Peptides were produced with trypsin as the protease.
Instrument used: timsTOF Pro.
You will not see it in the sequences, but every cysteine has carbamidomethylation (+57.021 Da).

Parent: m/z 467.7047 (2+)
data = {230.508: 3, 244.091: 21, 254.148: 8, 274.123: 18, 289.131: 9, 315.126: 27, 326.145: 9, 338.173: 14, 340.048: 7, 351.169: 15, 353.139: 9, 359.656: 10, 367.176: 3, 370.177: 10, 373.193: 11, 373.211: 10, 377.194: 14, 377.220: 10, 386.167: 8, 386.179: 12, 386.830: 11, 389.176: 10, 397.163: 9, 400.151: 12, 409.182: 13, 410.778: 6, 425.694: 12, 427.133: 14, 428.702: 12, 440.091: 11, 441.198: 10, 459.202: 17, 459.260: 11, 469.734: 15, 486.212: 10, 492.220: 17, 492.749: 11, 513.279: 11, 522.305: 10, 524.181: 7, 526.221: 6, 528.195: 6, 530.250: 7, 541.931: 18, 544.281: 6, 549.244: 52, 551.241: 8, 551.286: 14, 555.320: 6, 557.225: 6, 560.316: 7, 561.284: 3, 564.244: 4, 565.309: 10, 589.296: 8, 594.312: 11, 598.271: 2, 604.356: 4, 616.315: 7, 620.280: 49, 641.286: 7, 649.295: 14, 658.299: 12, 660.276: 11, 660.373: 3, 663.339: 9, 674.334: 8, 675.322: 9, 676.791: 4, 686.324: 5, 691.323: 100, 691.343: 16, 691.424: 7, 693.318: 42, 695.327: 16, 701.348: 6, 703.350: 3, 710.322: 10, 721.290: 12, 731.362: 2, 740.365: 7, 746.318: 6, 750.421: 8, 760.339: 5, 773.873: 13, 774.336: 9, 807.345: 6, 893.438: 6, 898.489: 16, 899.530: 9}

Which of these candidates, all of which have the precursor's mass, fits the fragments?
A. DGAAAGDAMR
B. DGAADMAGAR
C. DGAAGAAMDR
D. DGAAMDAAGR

DGAAAGDAMR, choice A.

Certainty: 0.99
Interpreted peaks: 244.091 b(3); 289.131 y(2)-NH3; 315.126 b(4); 377.194 y(3); 386.167 b(5); 492.220 y(4); 549.244 y(5); 620.280 y(6); 691.323 y(7)